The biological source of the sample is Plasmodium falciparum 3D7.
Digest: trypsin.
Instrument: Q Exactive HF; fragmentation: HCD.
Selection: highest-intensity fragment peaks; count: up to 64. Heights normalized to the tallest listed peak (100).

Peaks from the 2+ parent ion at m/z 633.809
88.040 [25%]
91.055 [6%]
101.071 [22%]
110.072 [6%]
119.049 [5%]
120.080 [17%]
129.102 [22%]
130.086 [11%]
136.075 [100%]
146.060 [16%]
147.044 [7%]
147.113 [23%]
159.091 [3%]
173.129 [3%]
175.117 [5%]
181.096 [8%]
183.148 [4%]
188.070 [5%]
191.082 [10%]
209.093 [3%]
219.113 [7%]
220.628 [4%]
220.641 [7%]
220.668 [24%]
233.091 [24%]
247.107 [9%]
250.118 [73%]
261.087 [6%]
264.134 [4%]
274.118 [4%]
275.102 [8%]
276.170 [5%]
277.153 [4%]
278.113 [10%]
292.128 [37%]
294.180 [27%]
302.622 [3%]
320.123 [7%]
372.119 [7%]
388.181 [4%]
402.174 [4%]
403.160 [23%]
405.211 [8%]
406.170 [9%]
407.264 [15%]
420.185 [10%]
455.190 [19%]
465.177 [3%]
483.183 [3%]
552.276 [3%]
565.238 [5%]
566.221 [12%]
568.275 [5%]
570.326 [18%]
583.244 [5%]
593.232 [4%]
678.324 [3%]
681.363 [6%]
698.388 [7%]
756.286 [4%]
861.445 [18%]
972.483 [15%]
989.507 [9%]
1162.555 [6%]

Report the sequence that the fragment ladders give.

For the precursor at m/z 633.809 in charge state 2+, the neutral mass is 1265.603 Da.

y ladder from the C-terminus, baseline water + proton = 19.018:
y1 147.113: +128.095 = K
y2 294.180: +147.067 = F
y3 407.264: +113.084 = L/I
y4 570.326: +163.062 = Y
y5 698.388: +128.062 = Q
y6 861.445: +163.057 = Y
y7 989.507: +128.062 = Q
How far from the last y ion to MH+? 277.10 = a gap (could be N + Y, in either order)

Stepping through the b ions from the N-terminus, beginning from a proton (1.007):
b2 278.113: +277.106 = a gap (could be N + Y, in either order)
b3 406.170: +128.057 = Q

Together the steps give <277.106>QYQYLFK, with each open stretch written as its mass. L = Leu or Ile.

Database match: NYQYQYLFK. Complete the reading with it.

Gap 277.106 -> NY (277.106)
Peptide mass: 1265.608 Da (calculated).

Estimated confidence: 99%
Ions assigned:
y1 147.113
y2 294.180
y3 407.264
y4 570.326
y5 698.388
y6 861.445
y7 989.507
b2 278.113
b3 406.170
y1-H2O 129.102
y1-NH3 130.086
y2-H2O 276.170
y2-NH3 277.153
y5-NH3 681.363
y7-NH3 972.483
y8-NH3^2 568.275
b2-NH3 261.087
a2 250.118
internal YQ-CO 264.134
internal YQ 292.128
internal QYL 405.211
internal QYQ 420.185
internal YQY 455.190
internal QYLF 552.276
imm(Q) 101.071
imm(F) 120.080
imm(Y) 136.075